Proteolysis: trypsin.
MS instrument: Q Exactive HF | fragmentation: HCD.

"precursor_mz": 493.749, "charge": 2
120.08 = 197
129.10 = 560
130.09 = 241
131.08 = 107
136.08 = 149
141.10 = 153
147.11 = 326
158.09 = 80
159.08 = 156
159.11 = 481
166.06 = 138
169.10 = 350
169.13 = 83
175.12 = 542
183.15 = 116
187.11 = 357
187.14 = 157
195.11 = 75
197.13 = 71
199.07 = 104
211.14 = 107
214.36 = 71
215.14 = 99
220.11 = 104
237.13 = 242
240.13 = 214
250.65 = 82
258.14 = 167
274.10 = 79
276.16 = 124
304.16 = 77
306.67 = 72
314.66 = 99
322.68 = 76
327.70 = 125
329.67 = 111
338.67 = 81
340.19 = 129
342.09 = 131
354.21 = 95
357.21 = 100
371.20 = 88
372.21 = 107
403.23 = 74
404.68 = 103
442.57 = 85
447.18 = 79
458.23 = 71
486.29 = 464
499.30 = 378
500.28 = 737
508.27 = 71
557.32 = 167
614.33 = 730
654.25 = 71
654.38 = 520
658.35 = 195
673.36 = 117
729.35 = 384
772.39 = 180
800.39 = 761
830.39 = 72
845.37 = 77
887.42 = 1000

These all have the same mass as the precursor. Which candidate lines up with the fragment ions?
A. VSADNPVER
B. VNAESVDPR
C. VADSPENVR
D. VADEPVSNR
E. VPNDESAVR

VSADNPVER, labeled A. In terms of matched b and y ions, the counts are 11 for A, 2 for B, 3 for C, 2 for D and 3 for E.

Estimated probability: 0.99
Annotated peaks: 887.42 [y8]; 800.39 [y7]; 500.28 [y4]; 614.33 [y5]; 175.12 [y1]; 159.11 [a2]; 729.35 [y6]; 187.11 [b2]; 169.10 [b2-H2O]; 240.13 [b3-H2O]; 258.14 [b3]; 159.08 [int SA]; 131.08 [int SA-CO]; 169.13 [int PV-CO]; 250.65 [y4++]; 158.09 [y1-NH3]; 274.10 [int SAD]; 304.16 [y2]; 403.23 [y3]; 197.13 [int PV]